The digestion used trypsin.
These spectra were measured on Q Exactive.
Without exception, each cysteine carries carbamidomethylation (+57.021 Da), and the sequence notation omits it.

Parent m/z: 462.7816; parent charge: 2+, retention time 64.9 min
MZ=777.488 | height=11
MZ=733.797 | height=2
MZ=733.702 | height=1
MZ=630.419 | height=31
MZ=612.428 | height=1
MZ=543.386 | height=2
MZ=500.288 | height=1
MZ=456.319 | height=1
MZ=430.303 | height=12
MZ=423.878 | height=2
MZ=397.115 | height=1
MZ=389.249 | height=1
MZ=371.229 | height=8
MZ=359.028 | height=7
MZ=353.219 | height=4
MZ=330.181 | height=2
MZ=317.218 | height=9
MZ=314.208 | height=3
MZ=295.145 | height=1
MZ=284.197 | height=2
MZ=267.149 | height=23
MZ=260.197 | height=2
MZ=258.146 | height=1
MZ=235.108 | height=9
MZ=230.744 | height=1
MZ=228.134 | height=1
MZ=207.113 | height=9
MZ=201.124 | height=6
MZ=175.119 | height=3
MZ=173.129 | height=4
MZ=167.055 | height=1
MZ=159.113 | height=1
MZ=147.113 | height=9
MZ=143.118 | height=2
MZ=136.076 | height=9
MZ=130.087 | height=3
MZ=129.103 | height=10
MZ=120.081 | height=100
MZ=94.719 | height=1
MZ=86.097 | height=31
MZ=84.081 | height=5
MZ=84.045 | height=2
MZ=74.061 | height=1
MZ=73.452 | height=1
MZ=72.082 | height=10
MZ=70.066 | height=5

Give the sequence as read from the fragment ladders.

Precursor neutral mass is 923.549 Da (m/z 462.7816, charge state 2+).

y ladder from the C-terminus, baseline water + proton = 19.018:
y1 147.113: +128.095 = K
y2 260.197: +113.084 = L/I
y3 317.218: +57.021 = G
y4 430.303: +113.085 = L/I
y5 543.386: +113.083 = L/I
y6 630.419: +87.033 = S
y7 777.488: +147.069 = F
Last y ion to MH+: 147.07 = F

Matched peptide: FFSILGIK. Calculated mass: 923.548 Da. The masses do not tell L from I, so that choice is not read from the ladders.

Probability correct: 99%
Peak identities: immonium K-NH3 (84.081) | immonium L/I (86.097) | immonium F (120.081) | y1-H2O (129.103) | y1-NH3 (130.087) | y1 (147.113) | SI-CO internal (173.129) | SI internal (201.124) | FS-CO internal (207.113) | FS internal (235.108) | y2 (260.197) | a2 (267.149) | ILG internal (284.197) | b2 (295.145) | SIL internal (314.208) | y3 (317.218) | SILG internal (371.229) | y7^2 (389.249) | y4 (430.303) | y5 (543.386) | y6 (630.419) | y7 (777.488)